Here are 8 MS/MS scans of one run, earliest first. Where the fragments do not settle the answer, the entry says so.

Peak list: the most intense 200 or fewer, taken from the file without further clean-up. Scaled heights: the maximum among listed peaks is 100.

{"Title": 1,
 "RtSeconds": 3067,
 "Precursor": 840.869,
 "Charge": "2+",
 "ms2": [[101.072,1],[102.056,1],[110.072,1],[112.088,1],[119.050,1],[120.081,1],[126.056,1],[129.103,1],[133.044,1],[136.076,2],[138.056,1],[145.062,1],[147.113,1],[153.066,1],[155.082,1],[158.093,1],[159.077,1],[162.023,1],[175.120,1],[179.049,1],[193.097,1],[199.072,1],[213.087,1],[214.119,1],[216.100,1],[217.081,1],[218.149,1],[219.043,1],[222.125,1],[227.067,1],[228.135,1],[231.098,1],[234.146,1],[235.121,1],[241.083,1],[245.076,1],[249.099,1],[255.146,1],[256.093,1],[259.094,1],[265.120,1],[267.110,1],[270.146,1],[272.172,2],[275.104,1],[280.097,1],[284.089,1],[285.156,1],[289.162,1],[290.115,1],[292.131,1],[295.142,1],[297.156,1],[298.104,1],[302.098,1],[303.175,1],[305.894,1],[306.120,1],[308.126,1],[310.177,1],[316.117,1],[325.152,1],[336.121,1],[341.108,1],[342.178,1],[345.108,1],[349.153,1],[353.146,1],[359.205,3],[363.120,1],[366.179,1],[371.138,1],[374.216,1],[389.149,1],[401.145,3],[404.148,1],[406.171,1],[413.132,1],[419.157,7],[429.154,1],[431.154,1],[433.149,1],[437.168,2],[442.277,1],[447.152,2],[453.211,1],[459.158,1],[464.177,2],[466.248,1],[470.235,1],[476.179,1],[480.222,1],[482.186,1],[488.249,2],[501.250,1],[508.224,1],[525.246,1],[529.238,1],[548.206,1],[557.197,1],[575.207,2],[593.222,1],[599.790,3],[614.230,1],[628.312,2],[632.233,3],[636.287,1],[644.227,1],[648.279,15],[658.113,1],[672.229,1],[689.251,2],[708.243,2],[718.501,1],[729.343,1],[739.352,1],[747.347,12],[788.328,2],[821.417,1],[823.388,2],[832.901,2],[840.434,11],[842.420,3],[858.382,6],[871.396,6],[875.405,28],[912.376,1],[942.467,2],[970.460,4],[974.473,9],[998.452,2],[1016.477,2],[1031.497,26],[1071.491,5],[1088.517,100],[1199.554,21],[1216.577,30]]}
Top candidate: EN[Deamidated]GYQGGVQVC[Carbamidomethyl]ESPR - 0.95
Bonds covered: 13 of 14
Protein's organism: Toxoplasma gondii
Measured neutral mass: 1679.723 Da
Ions assigned:
* 101.072 = immonium Q
* 102.056 = a1
* 112.088 = immonium R-NH3
* 133.044 = immonium C(cam)
* 136.076 = immonium Y
* 158.093 = y1-NH3
* 175.120 = y1
* 214.119 = internal-GGV
* 217.081 = a2
* 227.067 = b2-H2O
* 228.135 = internal-VQ
* 245.076 = b2
* 255.146 = y2-NH3
* 272.172 = y2
* 284.089 = b3-H2O
* 285.156 = internal-GVQ
* 292.131 = internal-YQ
* 302.098 = b3
* 336.121 = internal-N[Deamidated]GY
* 342.178 = y3-NH3
* 349.153 = internal-GYQ
* 359.205 = y3
* 371.138 = internal-VC[Carbamidomethyl]E-H2O
* 389.149 = internal-VC[Carbamidomethyl]E
* 406.171 = internal-GYQG
* 447.152 = b4-H2O
* 464.177 = internal-N[Deamidated]GYQ
* 470.235 = y4-H2O
* 476.179 = internal-VC[Carbamidomethyl]ES
* 488.249 = y4
* 575.207 = b5-H2O
* 593.222 = b5
* 599.790 = y11-H2O++
* 632.233 = b6-H2O
* 648.279 = y5
* 689.251 = b7-H2O
* 729.343 = y6-H2O
* 747.347 = y6
* 788.328 = b8-H2O
* 858.382 = y7-NH3
* 875.405 = y7
* 974.473 = y8
* 1031.497 = y9
* 1071.491 = y10-NH3
* 1088.517 = y10
* 1199.554 = y11-NH3
* 1216.577 = y11

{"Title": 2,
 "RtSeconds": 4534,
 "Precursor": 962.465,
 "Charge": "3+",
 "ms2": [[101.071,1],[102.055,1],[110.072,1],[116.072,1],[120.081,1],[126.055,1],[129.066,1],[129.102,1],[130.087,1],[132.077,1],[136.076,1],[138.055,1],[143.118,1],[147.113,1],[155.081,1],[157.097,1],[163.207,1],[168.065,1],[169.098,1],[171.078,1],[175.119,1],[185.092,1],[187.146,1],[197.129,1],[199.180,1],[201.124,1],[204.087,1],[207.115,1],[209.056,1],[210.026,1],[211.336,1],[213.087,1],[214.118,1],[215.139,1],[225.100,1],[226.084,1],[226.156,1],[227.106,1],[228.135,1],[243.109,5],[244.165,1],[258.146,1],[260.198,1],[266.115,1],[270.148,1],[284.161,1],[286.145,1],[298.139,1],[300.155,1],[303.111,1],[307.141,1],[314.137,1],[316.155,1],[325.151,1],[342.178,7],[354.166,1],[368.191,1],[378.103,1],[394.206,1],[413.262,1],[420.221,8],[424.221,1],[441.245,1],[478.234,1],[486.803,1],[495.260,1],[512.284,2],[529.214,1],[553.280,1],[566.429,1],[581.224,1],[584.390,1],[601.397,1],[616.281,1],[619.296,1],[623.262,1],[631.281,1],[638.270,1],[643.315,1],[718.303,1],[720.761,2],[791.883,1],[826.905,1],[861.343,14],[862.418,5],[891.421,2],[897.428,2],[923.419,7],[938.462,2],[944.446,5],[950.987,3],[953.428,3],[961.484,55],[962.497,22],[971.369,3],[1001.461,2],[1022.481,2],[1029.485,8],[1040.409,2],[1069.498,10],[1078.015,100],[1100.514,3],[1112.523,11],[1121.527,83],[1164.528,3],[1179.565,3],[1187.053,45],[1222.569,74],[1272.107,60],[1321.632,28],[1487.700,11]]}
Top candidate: NQVVAMSPGNYAASGVATSRPAGYDGSTR with an M+1 precursor - 0.90
Bonds covered: 12 of 28
Protein's organism: Toxoplasma gondii
Measured neutral mass: 2884.373 Da (M+1 peak)
Ions assigned:
* 101.071 = immonium Q
* 129.066 = internal-AG
* 129.102 = internal-GV-CO
* 136.076 = immonium Y
* 155.081 = internal-PG
* 157.097 = internal-GV
* 169.098 = internal-PA
* 175.119 = y1
* 185.092 = internal-SP
* 225.100 = b2-H2O
* 226.084 = b2-NH3
* 228.135 = internal-QV
* 243.109 = b2
* 325.151 = b3-NH3
* 342.178 = b3
* 420.221 = y4
* 424.221 = b4-NH3
* 441.245 = b4
* 495.260 = b5-NH3
* 512.284 = b5
* 643.315 = b6
* 826.905 = y17++
* 862.418 = y18++
* 923.419 = y9
* 1029.485 = y21++
* 1069.498 = y22-NH3++
* 1078.015 = y22++
* 1112.523 = y23-H2O++
* 1121.527 = y23++
* 1187.053 = y24++
* 1222.569 = y25++
* 1272.107 = y26++
* 1321.632 = y27++

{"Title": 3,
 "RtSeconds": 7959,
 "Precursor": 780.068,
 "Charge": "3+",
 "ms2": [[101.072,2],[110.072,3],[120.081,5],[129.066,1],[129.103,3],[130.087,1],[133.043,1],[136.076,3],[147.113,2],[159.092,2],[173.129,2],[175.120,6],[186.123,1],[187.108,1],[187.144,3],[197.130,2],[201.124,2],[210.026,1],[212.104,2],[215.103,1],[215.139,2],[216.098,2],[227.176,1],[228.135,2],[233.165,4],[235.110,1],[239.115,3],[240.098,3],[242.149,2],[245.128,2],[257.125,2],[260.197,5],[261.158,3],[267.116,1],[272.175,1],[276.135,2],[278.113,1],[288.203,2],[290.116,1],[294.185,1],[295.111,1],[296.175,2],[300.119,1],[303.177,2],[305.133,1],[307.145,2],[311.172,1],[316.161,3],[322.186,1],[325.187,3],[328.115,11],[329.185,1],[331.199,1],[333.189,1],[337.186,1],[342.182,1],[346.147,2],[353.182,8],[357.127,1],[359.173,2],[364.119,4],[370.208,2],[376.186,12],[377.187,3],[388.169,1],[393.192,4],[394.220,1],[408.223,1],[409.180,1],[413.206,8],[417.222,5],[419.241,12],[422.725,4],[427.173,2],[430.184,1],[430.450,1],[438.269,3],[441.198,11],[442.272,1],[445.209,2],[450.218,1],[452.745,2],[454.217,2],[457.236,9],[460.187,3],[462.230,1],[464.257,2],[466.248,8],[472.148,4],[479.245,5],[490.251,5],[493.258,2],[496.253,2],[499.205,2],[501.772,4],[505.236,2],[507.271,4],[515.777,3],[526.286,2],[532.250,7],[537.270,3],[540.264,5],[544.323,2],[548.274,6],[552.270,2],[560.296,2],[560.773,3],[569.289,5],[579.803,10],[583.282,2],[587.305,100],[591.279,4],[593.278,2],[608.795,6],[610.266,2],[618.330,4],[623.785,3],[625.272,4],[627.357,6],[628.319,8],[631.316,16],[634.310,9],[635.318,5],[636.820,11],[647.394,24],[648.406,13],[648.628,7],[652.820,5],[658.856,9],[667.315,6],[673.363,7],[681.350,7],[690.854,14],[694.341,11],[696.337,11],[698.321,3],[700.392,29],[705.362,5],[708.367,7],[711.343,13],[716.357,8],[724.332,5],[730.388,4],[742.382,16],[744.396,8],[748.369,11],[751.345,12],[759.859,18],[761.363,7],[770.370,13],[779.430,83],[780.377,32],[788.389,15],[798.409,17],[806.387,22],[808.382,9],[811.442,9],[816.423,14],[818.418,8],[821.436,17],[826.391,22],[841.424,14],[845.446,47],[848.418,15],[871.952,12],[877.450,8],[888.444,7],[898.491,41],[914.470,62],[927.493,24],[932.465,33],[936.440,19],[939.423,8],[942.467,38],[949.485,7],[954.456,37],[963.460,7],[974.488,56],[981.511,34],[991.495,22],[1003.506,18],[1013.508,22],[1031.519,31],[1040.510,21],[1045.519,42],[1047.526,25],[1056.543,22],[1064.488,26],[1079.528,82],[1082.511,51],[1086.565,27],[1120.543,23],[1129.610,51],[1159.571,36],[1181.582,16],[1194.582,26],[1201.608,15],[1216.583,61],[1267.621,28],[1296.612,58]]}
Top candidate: QQLIAHNGSVQNMDVIPDDLK with an M+3 precursor - 0.80 or something else - 0.20
Measured neutral mass: 2337.182 Da (M+3 peak)
Ions assigned:
* 101.072 = a1
* 110.072 = immonium H
* 129.103 = y1-H2O
* 130.087 = y1-NH3
* 147.113 = y1
* 239.115 = b2-H2O
* 240.098 = b2-NH3
* 257.125 = b2
* 260.197 = y2
* 322.186 = internal-IAH
* 328.115 = internal-PDD
* 337.186 = b6-H2O++
* 342.182 = y6-NH3++
* 353.182 = b3-NH3
* 370.208 = b3
* 394.220 = b7-H2O++
* 422.725 = b8-H2O++
* 441.198 = internal-IPDD
* 460.187 = internal-NMDV
* 466.248 = b9-H2O++
* 490.251 = y4
* 515.777 = b10-H2O++
* 569.289 = y5-H2O
* 579.803 = b11-H2O++
* 587.305 = y5
* 636.820 = b12-H2O++
* 700.392 = y6
* 711.343 = b13++
* 759.859 = b14-H2O++
* 914.470 = y8
* 932.465 = b9-NH3
* 949.485 = b9
* 974.488 = y18-H2O++
* 1031.519 = b10-NH3
* 1045.519 = y9
* 1159.571 = y10

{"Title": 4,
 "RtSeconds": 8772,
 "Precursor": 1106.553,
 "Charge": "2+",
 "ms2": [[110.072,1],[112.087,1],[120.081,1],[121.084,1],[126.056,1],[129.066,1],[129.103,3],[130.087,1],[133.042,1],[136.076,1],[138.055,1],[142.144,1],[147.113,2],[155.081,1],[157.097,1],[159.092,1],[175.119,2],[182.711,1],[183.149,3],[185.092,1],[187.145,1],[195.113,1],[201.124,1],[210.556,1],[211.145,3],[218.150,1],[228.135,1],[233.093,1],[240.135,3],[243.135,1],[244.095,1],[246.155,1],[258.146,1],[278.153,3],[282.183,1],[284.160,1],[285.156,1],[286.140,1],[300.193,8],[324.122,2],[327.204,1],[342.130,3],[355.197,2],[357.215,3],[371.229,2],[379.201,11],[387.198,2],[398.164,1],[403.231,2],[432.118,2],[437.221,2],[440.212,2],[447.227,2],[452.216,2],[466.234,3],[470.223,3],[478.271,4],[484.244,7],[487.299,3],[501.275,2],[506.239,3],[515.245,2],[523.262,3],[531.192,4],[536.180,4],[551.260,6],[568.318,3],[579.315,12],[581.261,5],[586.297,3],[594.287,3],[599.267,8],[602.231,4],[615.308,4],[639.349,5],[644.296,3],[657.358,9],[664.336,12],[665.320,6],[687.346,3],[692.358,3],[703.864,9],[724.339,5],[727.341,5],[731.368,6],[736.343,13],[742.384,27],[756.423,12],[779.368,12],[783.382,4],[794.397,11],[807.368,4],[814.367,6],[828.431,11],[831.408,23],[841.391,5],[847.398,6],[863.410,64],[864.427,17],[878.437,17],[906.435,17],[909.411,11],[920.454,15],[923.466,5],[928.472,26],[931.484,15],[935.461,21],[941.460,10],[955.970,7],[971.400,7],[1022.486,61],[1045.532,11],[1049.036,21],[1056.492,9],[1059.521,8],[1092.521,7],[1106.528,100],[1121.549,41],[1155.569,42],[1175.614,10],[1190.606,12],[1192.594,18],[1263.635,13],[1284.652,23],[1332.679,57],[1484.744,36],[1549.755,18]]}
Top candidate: DPEKEQSLENLSVYTVTMK with an M+1 precursor - 0.99
Bonds covered: 14 of 18
Measured neutral mass: 2211.091 Da (M+1 peak)
Ions assigned:
* 129.103 = y1-H2O
* 130.087 = y1-NH3
* 136.076 = immonium Y
* 147.113 = y1
* 185.092 = a2
* 278.153 = y2
* 324.122 = b3-H2O
* 342.130 = b3
* 379.201 = y3
* 452.216 = b4-H2O
* 470.223 = b4
* 478.271 = y4
* 579.315 = y5
* 581.261 = b5-H2O
* 599.267 = b5
* 742.384 = y6
* 814.367 = b7
* 928.472 = y8
* 1056.492 = b9
* 1284.652 = y11
* 1484.744 = y13

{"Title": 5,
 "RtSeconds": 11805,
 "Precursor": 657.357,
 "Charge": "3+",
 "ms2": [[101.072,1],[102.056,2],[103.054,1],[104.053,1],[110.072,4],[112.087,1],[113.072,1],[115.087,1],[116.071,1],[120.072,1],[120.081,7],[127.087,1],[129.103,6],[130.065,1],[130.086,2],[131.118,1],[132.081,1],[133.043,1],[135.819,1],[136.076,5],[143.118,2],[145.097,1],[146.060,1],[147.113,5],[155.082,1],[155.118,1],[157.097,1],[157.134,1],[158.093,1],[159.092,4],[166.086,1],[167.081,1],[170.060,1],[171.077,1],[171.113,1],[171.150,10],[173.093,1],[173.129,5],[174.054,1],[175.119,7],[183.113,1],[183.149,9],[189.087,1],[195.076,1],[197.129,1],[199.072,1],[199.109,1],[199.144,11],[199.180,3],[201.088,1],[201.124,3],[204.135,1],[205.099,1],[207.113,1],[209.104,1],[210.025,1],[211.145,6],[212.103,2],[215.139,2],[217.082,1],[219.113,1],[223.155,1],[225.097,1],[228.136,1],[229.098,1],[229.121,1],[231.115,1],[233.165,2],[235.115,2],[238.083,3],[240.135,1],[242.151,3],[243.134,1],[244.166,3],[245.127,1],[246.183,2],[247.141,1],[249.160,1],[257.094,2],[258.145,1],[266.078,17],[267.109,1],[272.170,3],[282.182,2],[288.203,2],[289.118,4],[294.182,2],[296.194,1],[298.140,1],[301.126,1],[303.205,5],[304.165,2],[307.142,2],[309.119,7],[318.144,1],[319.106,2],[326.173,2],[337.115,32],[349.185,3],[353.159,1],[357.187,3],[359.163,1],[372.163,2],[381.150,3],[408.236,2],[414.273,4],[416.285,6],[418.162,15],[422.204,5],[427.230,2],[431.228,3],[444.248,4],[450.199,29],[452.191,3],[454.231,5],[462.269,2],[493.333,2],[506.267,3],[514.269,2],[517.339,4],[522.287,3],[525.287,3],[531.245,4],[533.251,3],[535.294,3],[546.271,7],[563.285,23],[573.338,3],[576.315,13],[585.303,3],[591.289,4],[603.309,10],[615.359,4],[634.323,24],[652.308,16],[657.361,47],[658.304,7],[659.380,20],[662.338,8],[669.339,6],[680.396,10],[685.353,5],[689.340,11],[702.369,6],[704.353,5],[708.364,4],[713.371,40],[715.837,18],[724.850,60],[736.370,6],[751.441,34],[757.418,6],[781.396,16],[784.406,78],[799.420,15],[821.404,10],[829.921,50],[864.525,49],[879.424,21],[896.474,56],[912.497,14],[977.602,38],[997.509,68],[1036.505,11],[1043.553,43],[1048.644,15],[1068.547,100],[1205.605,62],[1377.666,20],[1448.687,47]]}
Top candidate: VVLPIAGDHATNLW[Dioxidation]YIR - 0.90
Bonds covered: 12 of 16
Protein's organism: Toxoplasma gondii
Measured neutral mass: 1969.049 Da
Ions assigned:
* 110.072 = immonium H
* 112.087 = immonium R-NH3
* 136.076 = immonium Y
* 145.097 = internal-AT-CO
* 155.082 = internal-AT-H2O
* 158.093 = y1-NH3
* 159.092 = immonium W
* 171.150 = a2
* 173.093 = internal-AT
* 175.119 = y1
* 183.149 = internal-LP-CO
* 199.144 = b2
* 209.104 = internal-HA
* 211.145 = internal-LP
* 228.136 = internal-NL
* 242.151 = internal-IAG
* 282.182 = internal-PIA
* 288.203 = y2
* 381.150 = internal-AGDH
* 454.231 = internal-PIAGD
* 591.289 = internal-PIAGDH
* 603.309 = y9++
* 652.308 = y4-NH3
* 669.339 = y4
* 689.340 = y11++
* 715.837 = y12-H2O++
* 724.850 = y12++
* 781.396 = y13++
* 821.404 = y14-NH3++
* 829.921 = y14++
* 879.424 = y6-NH3
* 896.474 = y6
* 997.509 = y7
* 1068.547 = y8
* 1205.605 = y9
* 1377.666 = y11
* 1448.687 = y12

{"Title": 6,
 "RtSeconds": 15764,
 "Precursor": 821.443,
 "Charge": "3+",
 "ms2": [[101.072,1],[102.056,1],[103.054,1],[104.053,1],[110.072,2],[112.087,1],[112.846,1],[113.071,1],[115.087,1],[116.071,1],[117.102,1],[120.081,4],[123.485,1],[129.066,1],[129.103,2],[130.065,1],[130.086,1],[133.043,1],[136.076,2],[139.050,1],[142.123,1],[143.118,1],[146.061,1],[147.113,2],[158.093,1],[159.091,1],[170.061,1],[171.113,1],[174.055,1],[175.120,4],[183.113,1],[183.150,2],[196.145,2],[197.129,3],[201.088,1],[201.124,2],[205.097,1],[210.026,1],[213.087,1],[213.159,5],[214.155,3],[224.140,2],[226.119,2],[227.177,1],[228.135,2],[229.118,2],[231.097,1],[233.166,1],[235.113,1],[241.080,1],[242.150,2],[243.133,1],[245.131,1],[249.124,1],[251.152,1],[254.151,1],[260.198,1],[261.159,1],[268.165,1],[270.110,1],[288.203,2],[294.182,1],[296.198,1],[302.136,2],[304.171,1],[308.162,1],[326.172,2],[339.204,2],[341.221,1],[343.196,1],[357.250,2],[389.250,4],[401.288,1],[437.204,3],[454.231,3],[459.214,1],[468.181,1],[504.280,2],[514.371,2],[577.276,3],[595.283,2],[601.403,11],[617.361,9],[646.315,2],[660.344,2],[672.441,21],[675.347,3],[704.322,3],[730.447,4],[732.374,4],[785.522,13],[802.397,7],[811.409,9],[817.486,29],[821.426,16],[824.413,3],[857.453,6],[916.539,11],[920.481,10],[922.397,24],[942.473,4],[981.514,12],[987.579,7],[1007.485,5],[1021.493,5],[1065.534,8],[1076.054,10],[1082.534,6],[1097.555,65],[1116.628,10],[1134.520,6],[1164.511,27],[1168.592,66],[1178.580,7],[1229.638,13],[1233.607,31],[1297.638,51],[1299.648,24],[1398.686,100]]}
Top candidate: VLVPVAH[Carbamidomethyl]DSEEIEAVSIIDTLR - 0.60 or something else - 0.40
Measured neutral mass: 2461.307 Da
Ions assigned:
* 102.056 = immonium E
* 110.072 = immonium H
* 112.087 = immonium R-NH3
* 158.093 = y1-NH3
* 175.120 = y1
* 213.159 = b2
* 288.203 = y2
* 389.250 = y3
* 504.280 = y4
* 617.361 = y5
* 730.447 = y6
* 817.486 = y7
* 916.539 = y8
* 942.473 = y16++
* 987.579 = y9
* 1076.054 = y19++
* 1116.628 = y10
* 1233.607 = b11

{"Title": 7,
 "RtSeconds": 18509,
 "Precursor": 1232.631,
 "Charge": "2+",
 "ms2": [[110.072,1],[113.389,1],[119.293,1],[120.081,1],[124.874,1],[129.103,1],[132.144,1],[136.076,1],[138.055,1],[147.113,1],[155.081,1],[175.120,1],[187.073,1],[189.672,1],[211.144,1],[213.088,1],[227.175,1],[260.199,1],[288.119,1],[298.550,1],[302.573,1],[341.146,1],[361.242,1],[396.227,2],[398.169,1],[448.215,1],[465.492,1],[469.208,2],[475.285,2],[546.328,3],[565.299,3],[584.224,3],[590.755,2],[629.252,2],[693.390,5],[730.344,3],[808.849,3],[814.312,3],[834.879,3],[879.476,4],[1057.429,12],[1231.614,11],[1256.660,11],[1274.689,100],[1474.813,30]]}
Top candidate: GATDAADETGVSIPLGQWFANTLK with an M+2 precursor - 0.90
Bonds covered: 9 of 23
Protein's organism: Toxoplasma gondii
Measured neutral mass: 2463.247 Da (M+2 peak)
Ions assigned:
* 120.081 = immonium F
* 129.103 = y1-H2O
* 147.113 = y1
* 187.073 = internal-DA
* 211.144 = internal-IP
* 260.199 = y2
* 288.119 = internal-ATD
* 361.242 = y3
* 396.227 = internal-PLGQ
* 398.169 = b5-H2O
* 469.208 = b6-H2O
* 475.285 = y4
* 546.328 = y5
* 584.224 = b7-H2O
* 693.390 = y6
* 814.312 = b9-H2O
* 879.476 = y7
* 1057.429 = b12-H2O
* 1231.614 = prec++
* 1256.660 = y11-H2O
* 1274.689 = y11
* 1474.813 = y13

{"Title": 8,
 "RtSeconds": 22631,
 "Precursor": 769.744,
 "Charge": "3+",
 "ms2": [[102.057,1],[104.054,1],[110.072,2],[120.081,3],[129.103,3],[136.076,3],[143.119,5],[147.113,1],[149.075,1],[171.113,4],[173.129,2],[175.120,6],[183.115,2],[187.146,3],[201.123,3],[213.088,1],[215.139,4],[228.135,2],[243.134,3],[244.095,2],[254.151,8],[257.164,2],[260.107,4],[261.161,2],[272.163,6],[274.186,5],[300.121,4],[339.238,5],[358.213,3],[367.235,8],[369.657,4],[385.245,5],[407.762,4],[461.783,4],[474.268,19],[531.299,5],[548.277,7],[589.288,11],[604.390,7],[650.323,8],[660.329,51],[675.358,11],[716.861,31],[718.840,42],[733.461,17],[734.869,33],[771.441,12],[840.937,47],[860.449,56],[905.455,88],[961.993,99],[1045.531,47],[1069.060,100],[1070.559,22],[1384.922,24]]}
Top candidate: AVTLLETALQSLNASIADAEVR with a sodium ion in place of a proton (+21.982 Da); the site is not settled - 0.90
Protein's organism: Toxoplasma gondii
Measured neutral mass: 2306.210 Da
Ions assigned:
* 102.057 = immonium E
* 143.119 = a2
* 171.113 = b2
* 173.129 = internal-VT-CO
* 175.120 = y1
* 183.115 = internal-VT-H2O
* 187.146 = internal-TL-CO
* 201.123 = internal-VT
* 215.139 = internal-TL
* 228.135 = internal-LN
* 254.151 = b3-H2O
* 257.164 = y2-NH3
* 272.163 = b3
* 274.186 = y2
* 367.235 = b4-H2O
* 385.245 = b4
* 474.268 = y4
* 589.288 = y5
* 660.329 = y6
* 860.449 = y8
* 905.455 = y17++
* 961.993 = y18++
* 1045.531 = y10
* 1069.060 = y20++

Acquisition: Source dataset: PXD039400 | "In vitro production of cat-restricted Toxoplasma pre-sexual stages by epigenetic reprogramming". The study's record names Homo sapiens and Toxoplasma gondii RH. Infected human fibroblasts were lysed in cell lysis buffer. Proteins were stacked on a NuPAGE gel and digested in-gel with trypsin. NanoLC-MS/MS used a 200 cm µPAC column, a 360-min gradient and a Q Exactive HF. The sample: strain: RH AP2XII-1 mAID / AP2XI-2 mAID; material: infected human foreskin fibroblast cells; genotype: AP2XII-1 and AP2XI-2 conditional double knockdown (auxin-inducible degron); treatment: indole-3-acetic acid (AP2 depletion); time: 48 h; medium: DMEM with 10% fetal bovine serum. Digested with trypsin. Acquired on Q Exactive HF.